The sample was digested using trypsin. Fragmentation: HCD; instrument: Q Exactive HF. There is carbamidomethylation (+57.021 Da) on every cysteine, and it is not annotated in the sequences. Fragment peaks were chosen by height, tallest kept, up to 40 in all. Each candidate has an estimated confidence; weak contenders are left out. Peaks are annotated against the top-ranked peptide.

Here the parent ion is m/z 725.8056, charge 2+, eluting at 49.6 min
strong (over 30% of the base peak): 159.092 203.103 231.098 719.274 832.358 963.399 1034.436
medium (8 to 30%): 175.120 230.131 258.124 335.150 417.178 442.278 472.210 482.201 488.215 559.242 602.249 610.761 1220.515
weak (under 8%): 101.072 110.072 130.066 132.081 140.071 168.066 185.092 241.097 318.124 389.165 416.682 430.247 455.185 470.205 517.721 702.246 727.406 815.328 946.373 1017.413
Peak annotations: 175.120 -> y1 | 335.150 -> y2 | 472.210 -> y3 | 559.242 -> y4 | 719.274 -> y5 | 832.358 -> y6 | 416.682 -> y6++ | 963.399 -> y7 | 482.201 -> y7++ | 1034.436 -> y8 | 517.721 -> y8++ | 1220.515 -> y9 | 610.761 -> y9++ | 231.098 -> b2 | 417.178 -> b3 | 488.215 -> b4 | 318.124 -> y2-NH3 | 455.185 -> y3-NH3 | 702.246 -> y5-NH3 | 815.328 -> y6-NH3 | 946.373 -> y7-NH3 | 1017.413 -> y8-NH3 | 602.249 -> y9-NH3++ | 470.205 -> b4-H2O | 203.103 -> a2 | 230.131 -> int(WA-CO) | 258.124 -> int(WA) | 389.165 -> int(WAM) | 110.072 -> immonium H | 159.092 -> immonium W
Candidates: {"TEWAMLCSHCR": "firm, 99%"}
Theoretical neutral mass: 1449.5952 Da; Precursor error: +1.0 ppm; Share of listed intensity explained: 91%; Cleavages seen: 9 of 10; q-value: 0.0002; Precursor neutral mass: 1449.597 Da